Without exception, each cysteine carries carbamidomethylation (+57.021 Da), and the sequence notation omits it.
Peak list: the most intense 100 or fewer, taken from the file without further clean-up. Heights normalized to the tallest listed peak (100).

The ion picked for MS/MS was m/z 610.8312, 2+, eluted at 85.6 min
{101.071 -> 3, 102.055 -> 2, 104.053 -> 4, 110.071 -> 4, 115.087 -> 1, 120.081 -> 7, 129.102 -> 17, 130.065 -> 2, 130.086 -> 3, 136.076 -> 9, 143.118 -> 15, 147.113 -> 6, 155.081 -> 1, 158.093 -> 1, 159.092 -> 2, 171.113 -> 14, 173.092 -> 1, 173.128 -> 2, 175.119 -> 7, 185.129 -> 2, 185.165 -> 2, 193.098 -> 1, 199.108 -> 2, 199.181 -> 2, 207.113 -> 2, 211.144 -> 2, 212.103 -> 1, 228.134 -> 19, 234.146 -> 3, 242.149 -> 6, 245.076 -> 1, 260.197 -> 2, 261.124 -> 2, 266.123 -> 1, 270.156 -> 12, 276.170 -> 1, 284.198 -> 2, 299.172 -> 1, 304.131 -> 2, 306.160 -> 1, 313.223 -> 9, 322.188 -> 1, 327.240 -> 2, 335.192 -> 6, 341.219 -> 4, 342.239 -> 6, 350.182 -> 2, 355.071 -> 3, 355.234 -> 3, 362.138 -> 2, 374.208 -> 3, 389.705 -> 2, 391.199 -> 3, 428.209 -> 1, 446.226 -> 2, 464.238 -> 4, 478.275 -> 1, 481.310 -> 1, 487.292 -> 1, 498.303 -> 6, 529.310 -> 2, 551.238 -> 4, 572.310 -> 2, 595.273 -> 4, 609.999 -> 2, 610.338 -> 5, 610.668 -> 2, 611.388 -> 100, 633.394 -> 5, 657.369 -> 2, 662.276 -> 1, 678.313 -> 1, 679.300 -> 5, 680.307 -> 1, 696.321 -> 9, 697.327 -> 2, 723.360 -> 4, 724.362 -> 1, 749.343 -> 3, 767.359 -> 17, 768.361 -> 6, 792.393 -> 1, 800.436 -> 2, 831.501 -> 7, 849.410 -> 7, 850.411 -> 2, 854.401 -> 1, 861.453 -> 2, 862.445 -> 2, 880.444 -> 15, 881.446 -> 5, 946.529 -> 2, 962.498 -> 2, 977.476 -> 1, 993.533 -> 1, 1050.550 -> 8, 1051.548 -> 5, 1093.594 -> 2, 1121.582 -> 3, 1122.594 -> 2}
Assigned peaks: 102.055: imm E, 104.053: imm M, 129.102: y1-H2O+, 130.086: y1-NH3+, 143.118: a2+, 147.113: y1+, 155.081: int AT-H2O, 171.113: b2+, 173.092: int AT, 185.129: int LA, 228.134: b3+, 234.146: y2+, 242.149: int AGL, 284.198: int GLL, 304.131: int ATM, 313.223: a4+, 335.192: y3+, 341.219: b4+, 355.234: int AGLL, 362.138: int TME, 446.226: y4-H2O+, 464.238: y4+, 595.273: y5+, 678.313: y6-H2O+, 679.300: y6-NH3+, 680.307: y6-NH3+ iso1, 696.321: y6+, 697.327: y6+ iso1, 749.343: y7-H2O+, 767.359: y7+, 768.361: y7+ iso1, 880.444: y8+, 881.446: y8+ iso1, 993.533: y9+, 1050.550: y10+, 1051.548: y10+ iso1, 1121.582: y11+, 1122.594: y11+ iso1
Possible sequences:
- VAGLLATMETSK: very high, 99%
Modified residues: none | Molecular formula: C52H93N13O18S | Explained intensity: 44% | Cleavages seen: 11 of 11 | Observed mass: 1219.648 Da | Residues the ladder does not order: none
Probable co-eluting peptide: KFDPTPYLLK, charge 2, m/z 611.35; its peaks: 260.197: y2+, 276.170: b2+, 391.199: b3+, 633.394: y5+, 831.501: y7+, 849.410: b7+, 946.529: y8+, 962.498: b8+, 1093.594: y9+

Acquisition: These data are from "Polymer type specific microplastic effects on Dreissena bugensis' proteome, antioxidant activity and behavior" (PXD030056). The sample originates from Dreissena rostriformis bugensis. Protease used: trypsin. The peptides were measured on Q Exactive HF-X.